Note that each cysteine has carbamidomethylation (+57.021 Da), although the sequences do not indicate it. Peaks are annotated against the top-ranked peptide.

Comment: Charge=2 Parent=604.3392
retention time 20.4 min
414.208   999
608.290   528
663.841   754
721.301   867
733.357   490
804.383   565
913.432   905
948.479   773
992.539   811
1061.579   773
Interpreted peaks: 948.479 [b9], 992.539 [y9], 1061.579 [b10]
Rank 1: KSYGGNIEVIK
Probability: 90%
Formula: C54H90N14O17; Monoisotopic mass: 1206.6608 Da; Explained intensity: 32%; Cleavages seen: 3 of 10; Organism: Brucella abortus

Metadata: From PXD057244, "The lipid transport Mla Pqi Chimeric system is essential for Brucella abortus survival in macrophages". This sample is of Brucella abortus origin. Recorded for this sample: material: cell lysate; extract: Strep-tag affinity pull-down of MpcA (MagStrep XT beads). Cleavage enzyme: trypsin. The measurements were made on timsTOF Pro.